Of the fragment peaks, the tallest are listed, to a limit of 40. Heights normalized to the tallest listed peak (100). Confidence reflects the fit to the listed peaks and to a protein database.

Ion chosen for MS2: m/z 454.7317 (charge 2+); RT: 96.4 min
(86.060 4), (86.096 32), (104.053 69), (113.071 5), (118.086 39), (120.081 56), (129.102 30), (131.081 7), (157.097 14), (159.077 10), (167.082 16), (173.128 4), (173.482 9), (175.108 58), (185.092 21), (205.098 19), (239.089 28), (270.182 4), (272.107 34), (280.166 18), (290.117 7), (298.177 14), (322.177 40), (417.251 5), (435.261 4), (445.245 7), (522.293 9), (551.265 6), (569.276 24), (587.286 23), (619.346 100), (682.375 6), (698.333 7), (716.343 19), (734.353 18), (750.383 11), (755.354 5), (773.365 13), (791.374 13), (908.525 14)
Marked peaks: 86.096 [imm L/I] | 104.053 [imm M] | 118.086 [y1] | 120.081 [imm F] | 131.081 [a2] | 157.097 [y2-H2O] | 159.077 [b2] | 167.082 [int(PS-H2O)] | 175.108 [y2] | 185.092 [int(PS)] | 205.098 [int(FG)] | 272.107 [b3-H2O] | 280.166 [int(PSI-H2O)] | 290.117 [b3] | 298.177 [int(PSI)] | 322.177 [y3] | 417.251 [y4-H2O] | 435.261 [y4] | 445.245 [int(PSIF)] | 522.293 [y5] | 569.276 [b6-H2O] | 587.286 [b6] | 619.346 [y6] | 716.343 [b7-H2O] | 734.353 [b7] | 750.383 [y7] | 773.365 [b8-H2O] | 791.374 [b8]
Proposed peptide: GTMPSIFGV
How sure: firm, 99%
Cleavages seen: 7 of 8; Protein: APC membrane recruitment protein 2 (AMER2, Q8N7J2); Location: 78-86; Species: Homo sapiens; Residues whose order the peaks leave open: G1-T2

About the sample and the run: Biological source: Homo sapiens. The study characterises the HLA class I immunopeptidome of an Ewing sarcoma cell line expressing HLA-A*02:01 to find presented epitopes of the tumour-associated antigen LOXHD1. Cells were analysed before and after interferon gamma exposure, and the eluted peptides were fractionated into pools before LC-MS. Conditions of this sample: run type: fraction series; strain: SK-N-MC expressing HLA-A*02:01; material: cells; health: Ewing sarcoma; treatment: untreated; extract: HLA class I peptides (bb7.2 immunoprecipitation); fraction: 2. The peptides went into the measurement without being digested by a protease. What were the spectra measured on? Orbitrap Fusion.